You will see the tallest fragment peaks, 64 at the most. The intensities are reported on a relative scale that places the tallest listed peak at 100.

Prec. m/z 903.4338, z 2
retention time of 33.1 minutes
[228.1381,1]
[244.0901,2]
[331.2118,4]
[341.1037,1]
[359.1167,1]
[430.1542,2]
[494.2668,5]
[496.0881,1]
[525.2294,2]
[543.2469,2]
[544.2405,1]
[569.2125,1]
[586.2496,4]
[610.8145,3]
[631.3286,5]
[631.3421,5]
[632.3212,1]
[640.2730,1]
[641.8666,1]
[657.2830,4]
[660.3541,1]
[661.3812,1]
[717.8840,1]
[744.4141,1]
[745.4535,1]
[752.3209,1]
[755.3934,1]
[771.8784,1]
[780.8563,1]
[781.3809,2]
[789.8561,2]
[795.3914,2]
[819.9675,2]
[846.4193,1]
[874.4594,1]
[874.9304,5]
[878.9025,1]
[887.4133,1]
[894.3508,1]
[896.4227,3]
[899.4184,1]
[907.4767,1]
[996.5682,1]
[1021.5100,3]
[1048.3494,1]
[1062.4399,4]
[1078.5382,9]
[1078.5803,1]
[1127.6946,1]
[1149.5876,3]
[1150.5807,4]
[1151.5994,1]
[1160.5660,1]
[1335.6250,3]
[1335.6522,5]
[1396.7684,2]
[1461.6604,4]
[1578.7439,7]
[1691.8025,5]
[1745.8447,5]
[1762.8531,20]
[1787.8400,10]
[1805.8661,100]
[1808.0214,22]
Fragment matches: 1078.5382 (y9) | 1578.7439 (y14) | 1335.6522 (y12) | 631.3286 (y5) | 1691.8025 (y15) | 494.2668 (y4) | 586.2496 (b5) | 657.2830 (b6) | 1062.4399 (b10) | 331.2118 (y3) | 1149.5876 (y10) | 610.8145 (y11²⁺) | 1021.5100 (y8) | 789.8561 (y14²⁺) | 430.1542 (internal-NEDA) | 846.4193 (y15²⁺) | 569.2125 (b5-NH3) | 744.4141 (y6) | 780.8563 (y14-H2O²⁺) | 907.4767 (y7) | 228.1381 (b2) | 359.1167 (internal-NED)
Proposed peptide: [+43.0058]-AINEDAAGNYIHYGVR [0.85]
PTMs: carbamylation on the N-terminus | Chemical formula: C78H116N24O26 | Precursor mass error: +2.1 ppm | Intensity explained: 25% | Bond coverage: 12 of 15 | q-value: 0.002 | Taxon: Escherichia coli | Precursor neutral mass: 1804.853 Da | Order not fixed by the main ion series: N3-E4, G14-R16

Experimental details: The study covers Saccharomyces cerevisiae and Escherichia coli str. K-12 substr. W3110. Recorded for this sample: extract: newly synthesised protein eluate (amino acid-blocked streptavidin beads). Cleavage enzyme: trypsin. Spectrometer: Bruker Daltonics timsTOF series.